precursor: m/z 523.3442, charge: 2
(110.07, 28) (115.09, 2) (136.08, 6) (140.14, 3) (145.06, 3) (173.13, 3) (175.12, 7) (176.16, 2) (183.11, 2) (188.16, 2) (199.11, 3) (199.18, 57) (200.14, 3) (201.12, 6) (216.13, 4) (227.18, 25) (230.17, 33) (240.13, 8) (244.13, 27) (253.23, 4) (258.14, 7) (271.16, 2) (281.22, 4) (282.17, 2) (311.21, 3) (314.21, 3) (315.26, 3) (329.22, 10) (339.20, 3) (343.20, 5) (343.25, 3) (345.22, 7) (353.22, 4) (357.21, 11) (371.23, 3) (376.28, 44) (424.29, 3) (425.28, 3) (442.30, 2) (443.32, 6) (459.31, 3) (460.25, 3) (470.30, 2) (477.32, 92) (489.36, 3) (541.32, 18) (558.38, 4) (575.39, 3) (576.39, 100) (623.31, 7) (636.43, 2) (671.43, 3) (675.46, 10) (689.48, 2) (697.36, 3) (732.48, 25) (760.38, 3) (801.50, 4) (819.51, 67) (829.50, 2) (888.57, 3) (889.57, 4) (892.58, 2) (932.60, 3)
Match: ILSGVVTK[TMT6plex] [secure, 99%]
Calculated monoisotopic mass: 1044.6746 Da
Intensity explained: 76%
Bonds covered: 7 of 7
Precursor neutral mass: 1044.674 Da
Peak identities: 376.28 [y1], 477.32 [y2], 576.39 [y3], 675.46 [y4], 732.48 [y5], 819.51 [y6], 932.60 [y7], 227.18 [b2], 314.21 [b3], 371.23 [b4], 470.30 [b5], 459.31 [y2-H2O], 558.38 [y3-H2O], 801.50 [y6-H2O], 353.22 [b4-H2O], 199.18 [a2], 442.30 [a5], 145.06 [SG internal], 173.13 [LS-CO internal], 183.11 [LS-H2O internal], 201.12 [LS internal], 240.13 [LSG-H2O internal], 244.13 [SGV internal], 258.14 [LSG internal], 343.20 [SGVV internal], 357.21 [LSGV internal], 230.17 [whole tag]

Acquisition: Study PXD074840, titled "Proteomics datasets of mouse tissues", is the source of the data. Sample: Mus musculus. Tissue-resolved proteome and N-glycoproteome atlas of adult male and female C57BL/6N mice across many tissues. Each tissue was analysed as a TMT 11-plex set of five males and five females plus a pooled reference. Recorded for this sample: strain: C57BL/6N; sex: male and female mixed in TMT set. Proteins were cut into peptides with trypsin. Measured on Orbitrap Exploris 240 (HCD).